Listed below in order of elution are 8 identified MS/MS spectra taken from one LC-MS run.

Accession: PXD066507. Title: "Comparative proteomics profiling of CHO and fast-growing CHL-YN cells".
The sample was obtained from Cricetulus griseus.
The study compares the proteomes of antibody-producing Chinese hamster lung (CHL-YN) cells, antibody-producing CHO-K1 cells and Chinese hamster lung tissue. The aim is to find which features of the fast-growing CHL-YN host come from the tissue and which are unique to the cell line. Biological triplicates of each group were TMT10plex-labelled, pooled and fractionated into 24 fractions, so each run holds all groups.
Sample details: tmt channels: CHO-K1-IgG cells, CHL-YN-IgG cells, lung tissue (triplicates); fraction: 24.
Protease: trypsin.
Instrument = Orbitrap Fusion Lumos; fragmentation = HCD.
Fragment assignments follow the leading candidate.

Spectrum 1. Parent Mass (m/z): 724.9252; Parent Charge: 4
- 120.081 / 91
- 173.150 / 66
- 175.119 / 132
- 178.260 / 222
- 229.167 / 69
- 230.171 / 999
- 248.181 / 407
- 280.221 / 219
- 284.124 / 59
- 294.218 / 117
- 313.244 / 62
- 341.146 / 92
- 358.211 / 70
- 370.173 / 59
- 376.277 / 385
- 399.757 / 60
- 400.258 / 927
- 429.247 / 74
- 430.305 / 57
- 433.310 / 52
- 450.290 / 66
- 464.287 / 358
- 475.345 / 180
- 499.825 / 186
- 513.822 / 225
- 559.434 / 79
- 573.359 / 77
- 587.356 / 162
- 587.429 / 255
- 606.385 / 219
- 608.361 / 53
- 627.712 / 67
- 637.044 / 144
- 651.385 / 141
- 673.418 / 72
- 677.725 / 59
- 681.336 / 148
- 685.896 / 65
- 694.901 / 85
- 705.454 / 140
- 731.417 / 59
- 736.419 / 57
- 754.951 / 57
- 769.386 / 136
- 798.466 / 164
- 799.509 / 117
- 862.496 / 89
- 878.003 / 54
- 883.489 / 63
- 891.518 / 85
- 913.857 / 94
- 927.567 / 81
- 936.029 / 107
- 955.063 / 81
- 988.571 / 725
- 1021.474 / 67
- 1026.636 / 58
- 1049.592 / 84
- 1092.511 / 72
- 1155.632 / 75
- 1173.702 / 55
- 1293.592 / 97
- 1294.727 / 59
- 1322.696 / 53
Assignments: 376.277 is y1 +K[TMT6plex]; 475.345 is y2 +V; 606.385 is y3 +M; 705.454 is y4 +V; 891.518 is y6 +GE; 988.571 is y7 +P; 673.418 is y8 2+ +K[TMT6plex]; 754.951 is y9 2+ +Y; 798.466 is y10 2+ +S; 862.496 is y11 2+ +Q; 936.029 is y12 2+ +F; 1049.592 is y14 2+ +QV; 1155.632 is y16 2+ +PD; 587.429 is b1 +[TMT6plex]-K[TMT6plex]; 294.218 is b1 2+; 799.509 is b3 +PD; 400.258 is b3 2+; 927.567 is b4 +Q; 464.287 is b4 2+; 1026.636 is b5 +V; 513.822 is b5 2+; 1173.702 is b6 +F; 587.356 is b6 2+; 651.385 is b7 2+ +Q; 694.901 is b8 2+ +S; 955.063 is b10 2+ +YK[TMT6plex]; 637.044 is b10 3+; 731.417 is b13 3+ +PGE; 685.896 is b8-H2O 2+; 559.434 is a1; 284.124 is int. PGE; 341.146 is int. PDQ; 608.361 is int. SYK[TMT6plex]; 736.419 is int. QSYK[TMT6plex]; 120.081 is Imm-F; 230.171 is cleaved tag
Proposed peptide: [TMT6plex]-K[TMT6plex]PDQVFQSYK[TMT6plex]PGEVMVK[TMT6plex]
ID confidence: firm
Alternative assignments: n/a

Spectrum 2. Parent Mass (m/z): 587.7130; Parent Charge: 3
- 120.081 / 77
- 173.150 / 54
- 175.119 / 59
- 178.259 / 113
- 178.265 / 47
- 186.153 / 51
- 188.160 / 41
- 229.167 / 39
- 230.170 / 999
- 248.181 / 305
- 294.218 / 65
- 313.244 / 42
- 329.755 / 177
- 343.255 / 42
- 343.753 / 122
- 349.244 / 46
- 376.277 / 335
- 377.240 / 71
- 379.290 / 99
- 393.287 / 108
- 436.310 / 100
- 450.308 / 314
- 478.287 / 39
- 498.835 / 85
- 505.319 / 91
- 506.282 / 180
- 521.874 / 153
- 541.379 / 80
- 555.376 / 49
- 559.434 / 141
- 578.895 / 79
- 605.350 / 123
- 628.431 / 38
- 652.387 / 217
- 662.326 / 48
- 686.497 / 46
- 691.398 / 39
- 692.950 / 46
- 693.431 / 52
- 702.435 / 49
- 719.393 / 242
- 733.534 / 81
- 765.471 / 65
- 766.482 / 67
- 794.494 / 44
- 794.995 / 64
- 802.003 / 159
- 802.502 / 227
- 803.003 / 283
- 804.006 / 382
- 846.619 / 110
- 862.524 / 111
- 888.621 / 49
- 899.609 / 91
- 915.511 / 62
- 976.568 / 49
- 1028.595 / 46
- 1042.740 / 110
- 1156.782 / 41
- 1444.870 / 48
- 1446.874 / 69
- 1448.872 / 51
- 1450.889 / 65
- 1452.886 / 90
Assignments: 376.277 is y1 +K[TMT6plex]; 733.534 is y2 +K[TMT6plex]; 846.619 is y3 +L; 1042.740 is y5 +PV; 521.874 is y5 2+; 1156.782 is y6 +N; 578.895 is y6 2+; 628.431 is y7 2+ +V; 692.950 is y8 2+ +E; 377.240 is b1 +[TMT6plex]-F; 506.282 is b2 +E; 605.350 is b3 +V; 719.393 is b4 +N; 915.511 is b6 +PV; 1028.595 is b7 +L; 693.431 is b8 2+ +K[TMT6plex]; 349.244 is a1; 478.287 is a2; 691.398 is a4; 120.081 is Imm-F; 230.170 is cleaved tag
Proposed peptide: [TMT6plex]-FEVNPVLK[TMT6plex]K[TMT6plex]
ID confidence: good
Alternative assignments: n/a
Apparently also in the isolation window: [TMT6plex]-K[TMT6plex]VVNPLFEK[TMT6plex], charge 3, m/z 587.71; its peaks: 505.319 is y2; 652.387 is y3; 686.497 is b2; 765.471 is y4; 862.524 is y5; 899.609 is b4; 976.568 is y6

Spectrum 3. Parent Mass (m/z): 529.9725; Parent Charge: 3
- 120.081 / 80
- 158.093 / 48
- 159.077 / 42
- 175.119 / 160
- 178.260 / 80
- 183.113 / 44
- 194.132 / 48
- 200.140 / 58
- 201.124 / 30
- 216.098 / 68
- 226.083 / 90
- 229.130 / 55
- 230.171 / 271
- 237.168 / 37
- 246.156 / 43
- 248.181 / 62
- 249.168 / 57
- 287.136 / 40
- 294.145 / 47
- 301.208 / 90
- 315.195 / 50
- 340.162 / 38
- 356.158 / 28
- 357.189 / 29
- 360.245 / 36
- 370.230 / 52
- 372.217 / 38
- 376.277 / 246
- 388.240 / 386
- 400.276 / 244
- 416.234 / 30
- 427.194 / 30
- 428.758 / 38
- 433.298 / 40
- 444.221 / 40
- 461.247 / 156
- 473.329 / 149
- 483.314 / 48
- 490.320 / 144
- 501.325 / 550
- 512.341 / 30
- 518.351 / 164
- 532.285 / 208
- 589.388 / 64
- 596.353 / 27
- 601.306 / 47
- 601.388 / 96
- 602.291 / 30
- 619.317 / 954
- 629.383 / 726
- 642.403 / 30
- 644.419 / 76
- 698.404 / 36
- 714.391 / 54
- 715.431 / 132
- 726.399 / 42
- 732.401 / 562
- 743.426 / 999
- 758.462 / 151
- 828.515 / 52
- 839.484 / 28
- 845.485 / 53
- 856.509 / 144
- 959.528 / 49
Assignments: 175.119 is y1 +R; 246.156 is y2 +A; 461.247 is y4 +SQ; 532.285 is y5 +A; 619.317 is y6 +S; 732.401 is y7 +L; 845.485 is y8 +L; 959.528 is y9 +N; 301.208 is b1 +[TMT6plex]-A; 388.240 is b2 +S; 501.325 is b3 +L; 629.383 is b4 +Q; 743.426 is b5 +N; 856.509 is b6 +L; 158.093 is y1-NH3; 229.130 is y2-NH3; 357.189 is y3-NH3; 444.221 is y4-NH3; 601.306 is y6-H2O; 602.291 is y6-NH3; 714.391 is y7-H2O; 370.230 is b2-H2O; 483.314 is b3-H2O; 726.399 is b5-NH3; 839.484 is b6-NH3; 360.245 is a2; 473.329 is a3; 601.388 is a4; 715.431 is a5; 828.515 is a6; 159.077 is int. SA; 183.113 is int. SL-H2O; 201.124 is int. SL; 216.098 is int. SQ; 287.136 is int. ASQ; 230.171 is cleaved tag
Proposed peptide: [TMT6plex]-ASLQNLLSASQAR
ID confidence: firm
Alternative assignments: n/a

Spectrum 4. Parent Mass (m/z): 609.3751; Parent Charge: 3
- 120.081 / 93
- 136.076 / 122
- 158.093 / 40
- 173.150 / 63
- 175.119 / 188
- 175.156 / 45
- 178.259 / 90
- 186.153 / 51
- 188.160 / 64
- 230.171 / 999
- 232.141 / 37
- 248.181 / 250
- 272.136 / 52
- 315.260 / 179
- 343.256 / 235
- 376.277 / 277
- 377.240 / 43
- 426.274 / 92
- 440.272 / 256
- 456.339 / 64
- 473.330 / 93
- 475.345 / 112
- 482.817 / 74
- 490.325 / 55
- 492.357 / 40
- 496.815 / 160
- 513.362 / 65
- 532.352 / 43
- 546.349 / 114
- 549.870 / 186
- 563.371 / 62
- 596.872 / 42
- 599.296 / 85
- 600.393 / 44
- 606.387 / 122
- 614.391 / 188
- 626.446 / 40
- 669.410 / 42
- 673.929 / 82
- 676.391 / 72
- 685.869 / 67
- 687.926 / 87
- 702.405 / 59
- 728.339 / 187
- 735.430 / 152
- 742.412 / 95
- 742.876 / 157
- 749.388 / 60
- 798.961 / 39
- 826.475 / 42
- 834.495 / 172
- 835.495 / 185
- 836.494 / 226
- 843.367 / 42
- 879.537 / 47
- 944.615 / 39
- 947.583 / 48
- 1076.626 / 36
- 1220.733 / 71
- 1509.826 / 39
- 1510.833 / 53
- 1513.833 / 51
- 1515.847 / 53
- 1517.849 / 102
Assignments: 376.277 is y1 +K[TMT6plex]; 475.345 is y2 +V; 606.387 is y3 +M; 735.430 is y4 +E; 834.495 is y5 +V; 947.583 is y6 +L; 1076.626 is y7 +E; 879.537 is b3 +[TMT6plex]-YK[TMT6plex]E; 440.272 is b3 2+; 496.815 is b4 2+ +L; 546.349 is b5 2+ +V; 1220.733 is b6 +E; 676.391 is b7 2+ +M; 600.393 is int. K[TMT6plex]EL; 136.076 is Imm-Y; 230.171 is cleaved tag; 835.495 is y5 13C
Proposed peptide: [TMT6plex]-YK[TMT6plex]ELVEMVK[TMT6plex]
ID confidence: firm
Alternative assignments: n/a

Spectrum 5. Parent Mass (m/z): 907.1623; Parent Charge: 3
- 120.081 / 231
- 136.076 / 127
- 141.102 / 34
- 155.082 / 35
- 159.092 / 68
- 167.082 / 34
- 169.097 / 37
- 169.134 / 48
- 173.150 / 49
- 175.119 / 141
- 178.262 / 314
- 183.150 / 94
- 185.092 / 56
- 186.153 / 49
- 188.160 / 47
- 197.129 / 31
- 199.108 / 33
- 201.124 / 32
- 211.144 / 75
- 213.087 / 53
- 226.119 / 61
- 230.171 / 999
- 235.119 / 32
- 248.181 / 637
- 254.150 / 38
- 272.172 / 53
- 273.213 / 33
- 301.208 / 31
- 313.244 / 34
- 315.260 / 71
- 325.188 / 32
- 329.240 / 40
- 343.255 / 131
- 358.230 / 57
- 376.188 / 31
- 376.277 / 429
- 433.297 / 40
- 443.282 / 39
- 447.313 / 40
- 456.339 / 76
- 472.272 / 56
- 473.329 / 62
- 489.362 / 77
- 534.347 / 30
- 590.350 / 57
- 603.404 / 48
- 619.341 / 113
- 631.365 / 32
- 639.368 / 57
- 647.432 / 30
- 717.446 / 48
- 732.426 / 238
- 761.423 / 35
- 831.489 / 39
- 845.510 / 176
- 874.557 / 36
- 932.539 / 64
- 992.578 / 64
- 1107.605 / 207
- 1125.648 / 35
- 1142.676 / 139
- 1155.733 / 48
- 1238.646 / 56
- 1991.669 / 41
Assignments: 376.277 is y1 +K[TMT6plex]; 489.362 is y2 +I; 603.404 is y3 +N; 717.446 is y4 +N; 831.489 is y5 +N; 932.539 is y6 +T; 1142.676 is y8 +PL; 358.230 is b1 +[TMT6plex]-Q; 472.272 is b2 +N; 619.341 is b3 +F; 732.426 is b4 +L; 845.510 is b5 +L; 992.578 is b6 +F; 1107.605 is b7 +D; 1238.646 is b8 +M; 1125.648 is y8-NH3; 631.365 is y9-H2O 2+; 376.188 is int. LFD; 120.081 is Imm-F; 230.171 is cleaved tag
Proposed peptide: [TMT6plex]-QNFLLFDMTTHPLTNNNIK[TMT6plex]
ID confidence: firm
Alternative assignments: n/a

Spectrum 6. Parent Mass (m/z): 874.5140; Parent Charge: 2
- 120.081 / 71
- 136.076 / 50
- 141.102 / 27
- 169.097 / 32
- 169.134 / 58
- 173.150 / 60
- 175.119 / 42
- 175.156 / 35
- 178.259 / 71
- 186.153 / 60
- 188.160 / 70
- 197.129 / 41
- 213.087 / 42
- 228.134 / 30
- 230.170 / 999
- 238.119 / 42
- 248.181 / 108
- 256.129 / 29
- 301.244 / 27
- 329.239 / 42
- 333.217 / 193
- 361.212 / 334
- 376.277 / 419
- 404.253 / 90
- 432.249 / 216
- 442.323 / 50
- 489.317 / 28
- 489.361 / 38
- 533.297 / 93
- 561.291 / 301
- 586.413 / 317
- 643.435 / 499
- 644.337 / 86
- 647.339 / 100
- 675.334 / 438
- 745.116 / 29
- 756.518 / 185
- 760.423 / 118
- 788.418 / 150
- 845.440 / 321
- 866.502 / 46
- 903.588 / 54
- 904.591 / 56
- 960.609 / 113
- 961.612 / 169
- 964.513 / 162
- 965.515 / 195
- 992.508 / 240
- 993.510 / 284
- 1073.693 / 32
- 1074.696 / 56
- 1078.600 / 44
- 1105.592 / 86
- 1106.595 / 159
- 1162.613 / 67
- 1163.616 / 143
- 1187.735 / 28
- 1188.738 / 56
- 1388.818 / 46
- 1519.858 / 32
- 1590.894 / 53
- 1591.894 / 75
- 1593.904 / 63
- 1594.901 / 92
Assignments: 376.277 is y1 +K[TMT6plex]; 489.361 is y2 +L; 586.413 is y3 +P; 643.435 is y4 +G; 756.518 is y5 +L; 903.588 is y6 +F; 960.609 is y7 +G; 1073.693 is y8 +L; 1187.735 is y9 +N; 361.212 is b1 +[TMT6plex]-M; 432.249 is b2 +A; 561.291 is b3 +E; 675.334 is b4 +N; 788.418 is b5 +L; 845.440 is b6 +G; 992.508 is b7 +F; 1105.592 is b8 +L; 1162.613 is b9 +G; 333.217 is a1; 404.253 is a2; 533.297 is a3; 647.339 is a4; 760.423 is a5; 964.513 is a7; 228.134 is int. NL; 120.081 is Imm-F; 230.170 is cleaved tag; 904.591 is y6 13C; 965.515 is a7 13C; 993.510 is b7 13C
Proposed peptide: [TMT6plex]-MAENLGFLGPLK[TMT6plex]
ID confidence: firm
Alternative assignments: n/a

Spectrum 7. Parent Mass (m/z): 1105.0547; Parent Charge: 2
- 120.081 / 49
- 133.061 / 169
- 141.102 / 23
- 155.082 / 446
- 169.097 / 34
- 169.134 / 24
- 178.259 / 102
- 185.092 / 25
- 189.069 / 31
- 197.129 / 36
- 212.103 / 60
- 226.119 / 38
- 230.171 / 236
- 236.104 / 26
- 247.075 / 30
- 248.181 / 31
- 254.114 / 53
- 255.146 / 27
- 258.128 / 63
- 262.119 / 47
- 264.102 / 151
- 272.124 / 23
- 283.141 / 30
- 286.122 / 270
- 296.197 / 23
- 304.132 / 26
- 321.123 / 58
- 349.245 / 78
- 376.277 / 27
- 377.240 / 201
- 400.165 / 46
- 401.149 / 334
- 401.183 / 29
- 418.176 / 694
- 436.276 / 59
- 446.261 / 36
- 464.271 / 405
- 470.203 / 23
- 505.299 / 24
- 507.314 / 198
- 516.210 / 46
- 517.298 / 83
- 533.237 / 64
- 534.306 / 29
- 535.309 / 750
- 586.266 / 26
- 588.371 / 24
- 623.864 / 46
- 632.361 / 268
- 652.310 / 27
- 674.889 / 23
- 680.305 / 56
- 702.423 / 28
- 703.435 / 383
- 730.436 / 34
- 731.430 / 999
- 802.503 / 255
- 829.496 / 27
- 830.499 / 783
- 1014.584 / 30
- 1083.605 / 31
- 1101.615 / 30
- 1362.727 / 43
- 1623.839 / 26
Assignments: 133.061 is y1 +N; 264.102 is y2 +M; 321.123 is y3 +G; 418.176 is y4 +P; 586.266 is y6 +PA; 377.240 is b1 +[TMT6plex]-F; 464.271 is b2 +S; 535.309 is b3 +A; 632.361 is b4 +P; 731.430 is b5 +V; 830.499 is b6 +V; 1014.584 is b8 +PS; 1101.615 is b9 +S; 1362.727 is b11 +FN; 1623.839 is b14 +FGG; 247.075 is y2-NH3; 400.165 is y4-H2O; 401.149 is y4-NH3; 446.261 is b2-H2O; 517.298 is b3-H2O; 1083.605 is b9-H2O; 349.245 is a1; 436.276 is a2; 507.314 is a3; 703.435 is a5; 802.503 is a6; 141.102 is int. AP-CO; 155.082 is int. GP; 169.097 is int. AP; 169.134 is int. PV-CO; 185.092 is int. PS; 189.069 is int. GM; 197.129 is int. PV; 212.103 is int. GGP; 226.119 is int. GPA; 254.114 is int. PSS-H2O; 262.119 is int. FN; 272.124 is int. PSS; 283.141 is int. GGPA; 286.122 is int. PGM; 296.197 is int. PVV; 533.237 is int. PSSFN; 680.305 is int. PSSFNF; 120.081 is Imm-F; 230.171 is cleaved tag
Proposed peptide: [TMT6plex]-FSAPVVPSSFNFGGPAPGMN
ID confidence: firm
Alternative assignments: n/a

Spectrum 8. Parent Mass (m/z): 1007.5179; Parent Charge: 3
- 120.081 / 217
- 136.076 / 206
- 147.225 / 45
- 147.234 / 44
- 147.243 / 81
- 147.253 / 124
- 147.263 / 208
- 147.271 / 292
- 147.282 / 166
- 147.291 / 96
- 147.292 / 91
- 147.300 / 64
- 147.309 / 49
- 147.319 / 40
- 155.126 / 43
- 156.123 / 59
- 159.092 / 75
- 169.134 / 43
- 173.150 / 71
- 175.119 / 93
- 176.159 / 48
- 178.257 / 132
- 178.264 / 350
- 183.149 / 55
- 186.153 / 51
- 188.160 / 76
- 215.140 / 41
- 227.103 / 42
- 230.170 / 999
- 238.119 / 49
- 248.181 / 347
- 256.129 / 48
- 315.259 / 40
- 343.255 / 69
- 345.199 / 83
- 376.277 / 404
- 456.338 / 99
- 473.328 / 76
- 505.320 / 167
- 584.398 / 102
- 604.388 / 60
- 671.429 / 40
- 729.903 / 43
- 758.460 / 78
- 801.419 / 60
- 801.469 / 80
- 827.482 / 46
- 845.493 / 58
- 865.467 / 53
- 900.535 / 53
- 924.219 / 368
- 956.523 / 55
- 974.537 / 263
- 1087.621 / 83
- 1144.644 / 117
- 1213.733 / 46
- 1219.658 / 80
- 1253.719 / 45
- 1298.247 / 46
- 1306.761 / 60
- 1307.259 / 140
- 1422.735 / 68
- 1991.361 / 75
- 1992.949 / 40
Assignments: 376.277 is y1 +K[TMT6plex]; 505.320 is y2 +E; 604.388 is y3 +V; 865.467 is y5 +NM[Oxidation]; 343.255 is b1 +[TMT6plex]-I; 456.338 is b2 +L; 584.398 is b3 +Q; 671.429 is b4 +S; 758.460 is b5 +S; 845.493 is b6 +S; 974.537 is b7 +E; 1087.621 is b8 +I; 1144.644 is b9 +G; 1422.735 is b11 +YD; 801.469 is y5-CH4SO; 900.535 is y6-CH4SO; 1219.658 is y9-CH4SO; 827.482 is b6-H2O; 956.523 is b7-H2O; 315.259 is a1; 120.081 is Imm-F; 136.076 is Imm-Y; 230.170 is cleaved tag
Proposed peptide: [TMT6plex]-ILQSSSEIGYDAMLGDFVNM[Oxidation]VEK[TMT6plex]
ID confidence: firm
Alternative assignments: n/a